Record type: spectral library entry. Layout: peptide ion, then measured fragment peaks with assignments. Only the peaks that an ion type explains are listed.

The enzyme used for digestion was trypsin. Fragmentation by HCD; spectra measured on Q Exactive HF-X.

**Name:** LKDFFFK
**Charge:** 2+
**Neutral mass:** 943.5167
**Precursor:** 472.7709
m/z, rel. int., label
120.08, 0.141, imm. F
129.10, 1.000, y1-18
130.09, 0.100, y1-17
147.11, 0.188, y1
242.19, 0.053, b2
294.18, 0.184, y2
357.22, 0.034, b3
407.72, 0.085, y6-17^2
410.18, 0.116, internal DFF
416.23, 0.113, y6^2
441.25, 0.080, y3
588.32, 0.102, y4
703.35, 0.411, y5
831.45, 0.190, y6
END
P(correct): 0.99

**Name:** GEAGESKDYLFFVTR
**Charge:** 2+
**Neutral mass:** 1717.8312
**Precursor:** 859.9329
m/z, rel. int., label
120.08, 0.193, imm. F
136.08, 0.241, imm. Y
159.08, 0.181, a2
175.12, 0.386, y1
187.07, 0.632, b2
216.14, 0.275, internal SK
258.11, 0.570, b3
276.17, 0.350, y2
315.13, 0.252, b4
375.24, 0.264, y3
522.31, 0.430, y4
638.35, 0.248, y10^2
669.38, 0.509, y5
731.38, 0.334, y12^2
766.90, 1.000, y13^2
774.34, 0.223, b8
782.47, 0.347, y6
850.93, 0.367, p-18^2
945.53, 0.563, y7
1060.56, 0.909, y8
1188.65, 0.367, y9
1275.69, 0.619, y10
END
P(correct): 0.99

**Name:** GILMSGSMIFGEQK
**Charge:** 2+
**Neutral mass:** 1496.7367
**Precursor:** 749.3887
m/z, rel. int., label
104.05, 0.182, imm. M
120.08, 0.541, imm. F
129.10, 0.201, y1-18
143.12, 0.470, a2
147.11, 0.221, y1
171.11, 0.622, b2
217.14, 0.303, internal LM-28
245.14, 0.149, internal LM
258.15, 0.194, y2-17
275.17, 0.155, y2
284.20, 1.000, b3
461.24, 0.338, y4
608.31, 0.482, y5
721.40, 0.214, y6
996.49, 0.432, y9
1083.53, 0.857, y10
1214.57, 0.371, y11
END
P(correct): 0.99